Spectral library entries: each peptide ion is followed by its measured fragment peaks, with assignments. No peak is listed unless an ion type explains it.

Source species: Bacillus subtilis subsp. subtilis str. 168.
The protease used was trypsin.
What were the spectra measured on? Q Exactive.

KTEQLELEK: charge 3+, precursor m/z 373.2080
101.0712 / 10 = immonium Q
101.1077 / 7 = a1
102.0553 / 45 = immonium E
129.1023 / 100 = y1-H2O
130.0864 / 54 = y1-NH3
147.1128 / 90 = y1
212.1396 / 20 = b2-H2O
213.1230 / 12 = b2-NH3
230.1506 / 14 = b2
258.1443 / 67 = y2-H2O
276.1552 / 38 = y2
341.1817 / 8 = b3-H2O
359.1918 / 12 = b3
389.2395 / 42 = y3
469.2393 / 4 = b4-H2O
470.2267 / 18 = b4-NH3
487.2502 / 12 = b4
500.2724 / 45 = y4-H2O
518.2814 / 29 = y4
600.3337 / 5 = b5
631.3661 / 4 = y5
ID confidence: 0.99

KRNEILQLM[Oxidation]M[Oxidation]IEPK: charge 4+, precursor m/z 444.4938
101.0716 / 20 = immonium Q
102.0554 / 10 = immonium E
104.0532 / 7 = immonium M
129.1027 / 47 = y1-H2O
130.0866 / 27 = y1-NH3
147.1133 / 48 = y1
191.1184 / 38 = b3-H2O(2+)
226.1550 / 19 = y2-H2O
244.1662 / 100 = y2
355.1970 / 36 = y3-H2O
377.7333 / 8 = b6(2+)
433.2502 / 18 = b7-NH3(2+)
486.2928 / 8 = y4
498.3037 / 10 = b8(2+)
511.2642 / 34 = y8(2+)
528.2882 / 8 = b4
569.3299 / 6 = y5-CH4SO
613.3796 / 48 = a5
624.3478 / 9 = y10(2+)
633.3278 / 12 = y5
641.3722 / 30 = b5
882.5166 / 30 = b7
1078.6343 / 8 = b9-CH4SO
ID confidence: 0.99

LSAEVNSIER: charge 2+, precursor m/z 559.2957
173.1285 / 100 = a2
175.1191 / 35 = y1
183.1126 / 86 = b2-H2O
201.0862 / 19 = internal AE
201.1238 / 74 = b2
272.1593 / 18 = b3
618.3148 / 41 = y5
717.3879 / 54 = y6
846.4311 / 41 = y7
917.4667 / 48 = y8
1004.5010 / 51 = y9
ID confidence: 0.99